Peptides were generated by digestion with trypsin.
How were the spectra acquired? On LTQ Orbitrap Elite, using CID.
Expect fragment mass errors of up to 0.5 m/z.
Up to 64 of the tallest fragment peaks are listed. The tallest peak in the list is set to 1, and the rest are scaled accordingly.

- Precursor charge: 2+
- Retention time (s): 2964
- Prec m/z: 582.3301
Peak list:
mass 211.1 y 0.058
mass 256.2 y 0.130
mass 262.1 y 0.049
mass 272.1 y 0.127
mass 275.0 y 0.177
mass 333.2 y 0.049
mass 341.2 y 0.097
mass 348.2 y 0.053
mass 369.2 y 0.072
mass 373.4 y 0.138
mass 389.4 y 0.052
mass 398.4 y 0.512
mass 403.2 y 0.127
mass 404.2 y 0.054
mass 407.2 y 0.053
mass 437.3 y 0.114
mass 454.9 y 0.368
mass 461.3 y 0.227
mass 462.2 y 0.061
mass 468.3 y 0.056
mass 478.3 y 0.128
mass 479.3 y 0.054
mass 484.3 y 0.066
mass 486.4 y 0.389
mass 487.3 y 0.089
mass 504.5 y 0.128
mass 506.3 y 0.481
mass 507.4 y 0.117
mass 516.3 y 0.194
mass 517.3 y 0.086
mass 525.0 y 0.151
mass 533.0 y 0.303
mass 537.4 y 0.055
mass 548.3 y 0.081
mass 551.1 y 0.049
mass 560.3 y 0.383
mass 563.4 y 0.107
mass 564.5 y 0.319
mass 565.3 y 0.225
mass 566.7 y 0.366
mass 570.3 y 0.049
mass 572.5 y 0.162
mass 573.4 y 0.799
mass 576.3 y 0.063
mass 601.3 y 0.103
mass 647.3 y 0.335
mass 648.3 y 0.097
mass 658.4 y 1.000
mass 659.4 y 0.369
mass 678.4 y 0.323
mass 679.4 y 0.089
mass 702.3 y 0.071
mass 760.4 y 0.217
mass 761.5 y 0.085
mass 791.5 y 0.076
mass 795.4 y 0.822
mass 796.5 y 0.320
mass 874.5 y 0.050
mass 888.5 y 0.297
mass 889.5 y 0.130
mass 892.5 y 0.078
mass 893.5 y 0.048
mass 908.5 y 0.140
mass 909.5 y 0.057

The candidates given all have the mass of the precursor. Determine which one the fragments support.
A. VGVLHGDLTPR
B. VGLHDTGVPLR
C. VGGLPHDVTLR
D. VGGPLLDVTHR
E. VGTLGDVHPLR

VGVLHGDLTPR, candidate A.

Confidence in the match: 99%
Peaks accounted for: 658.4 y6, 795.4 y7, 573.4 precursor-H2O++, 398.4 y7++, 506.3 b5, 486.4 y4, 659.4 y6 13C, 454.9 y8++, 678.4 b7, 796.5 y7 13C, 533.0 y10++, 908.5 y8, 373.4 y3, 256.2 b3, 478.3 a5, 504.5 y9++, 272.1 y2, 507.4 b5 13C, 563.4 b6, 601.3 y5, 341.2 a4, 487.3 y4 13C, 679.4 b7 13C, 892.5 b9, 791.5 b8, 369.2 b4, 909.5 y8 13C, 468.3 y4-H2O, 874.5 b9-H2O, 893.5 b9 13C